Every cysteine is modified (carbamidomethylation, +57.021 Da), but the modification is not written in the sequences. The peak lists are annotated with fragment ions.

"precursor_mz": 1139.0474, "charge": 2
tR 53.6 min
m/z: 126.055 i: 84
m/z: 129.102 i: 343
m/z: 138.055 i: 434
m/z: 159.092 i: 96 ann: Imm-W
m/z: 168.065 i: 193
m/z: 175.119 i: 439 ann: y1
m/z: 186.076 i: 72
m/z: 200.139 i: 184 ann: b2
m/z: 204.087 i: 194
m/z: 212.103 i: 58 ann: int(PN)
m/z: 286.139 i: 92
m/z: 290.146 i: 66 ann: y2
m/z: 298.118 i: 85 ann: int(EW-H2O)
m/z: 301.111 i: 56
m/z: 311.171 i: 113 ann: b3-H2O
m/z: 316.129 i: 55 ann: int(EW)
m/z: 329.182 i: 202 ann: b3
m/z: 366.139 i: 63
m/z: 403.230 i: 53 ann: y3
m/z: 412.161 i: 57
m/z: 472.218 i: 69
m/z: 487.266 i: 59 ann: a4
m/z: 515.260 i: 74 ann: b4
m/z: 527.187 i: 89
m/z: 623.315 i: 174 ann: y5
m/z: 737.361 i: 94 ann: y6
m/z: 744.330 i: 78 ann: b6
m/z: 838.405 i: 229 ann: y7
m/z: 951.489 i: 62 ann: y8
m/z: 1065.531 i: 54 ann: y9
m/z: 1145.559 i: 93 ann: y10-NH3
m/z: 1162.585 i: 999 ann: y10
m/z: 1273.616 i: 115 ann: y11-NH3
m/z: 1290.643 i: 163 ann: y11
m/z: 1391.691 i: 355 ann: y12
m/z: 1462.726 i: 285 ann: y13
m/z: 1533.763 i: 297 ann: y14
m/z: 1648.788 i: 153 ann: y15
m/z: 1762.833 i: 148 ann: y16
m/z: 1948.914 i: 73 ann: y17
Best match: AKEWNDAATQPNITNGYIDR
Confidence: confident
Formula: C98H149N29O34
Theoretical neutral mass: 2276.0822 Da
Precursor mass error: -0.8 ppm
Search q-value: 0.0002
Measured neutral mass: 2276.080 Da
Stretches of unproven order: A1-K2, G16-Y17

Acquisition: The material is from Treponema denticola ATCC 35405. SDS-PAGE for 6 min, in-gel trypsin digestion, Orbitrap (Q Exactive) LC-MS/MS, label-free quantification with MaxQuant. Experimental condition: strain: ATCC 35405. Enzyme: trypsin. Instrument of acquisition: Q Exactive.